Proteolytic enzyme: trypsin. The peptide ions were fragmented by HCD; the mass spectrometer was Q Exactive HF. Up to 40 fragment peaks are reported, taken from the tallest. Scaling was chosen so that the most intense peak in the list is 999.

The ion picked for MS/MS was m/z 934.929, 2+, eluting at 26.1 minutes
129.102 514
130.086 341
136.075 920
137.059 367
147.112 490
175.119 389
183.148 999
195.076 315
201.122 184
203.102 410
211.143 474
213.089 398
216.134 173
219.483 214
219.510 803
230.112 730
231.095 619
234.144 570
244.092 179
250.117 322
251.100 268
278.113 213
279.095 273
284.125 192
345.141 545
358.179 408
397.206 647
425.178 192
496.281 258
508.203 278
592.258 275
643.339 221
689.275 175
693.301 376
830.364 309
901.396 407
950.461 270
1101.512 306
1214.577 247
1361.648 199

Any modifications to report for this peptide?
No modifications to list.

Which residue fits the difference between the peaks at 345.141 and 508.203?
Between the peaks lies a gap of 163.062, matching tyrosine (Y), for which the residue mass is 163.063.

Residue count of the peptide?
16 amino acid residues.

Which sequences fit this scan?
TENYFLSIAHTSENDK
Confidence in the match: highly likely, 90%

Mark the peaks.
  136.08 immonium Y
  231.10 b2
  345.14 b3
  129.10 y1-H2O
  147.11 y1
  203.10 a2
  358.18 y3-H2O
  901.40 y8
  213.09 b2-H2O
  693.30 y6
  130.09 y1-NH3
  250.12 internal NY-CO
  830.36 y7
  1101.51 y10
  508.20 b4
  592.26 y5
  950.46 b8-H2O
  1214.58 y11
  278.11 internal NY
  1361.65 y12
  425.18 internal NYF
  201.12 internal LS
  244.09 internal EN

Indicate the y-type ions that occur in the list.
y1, y5, y6, y7, y8, y10, y11 and y12.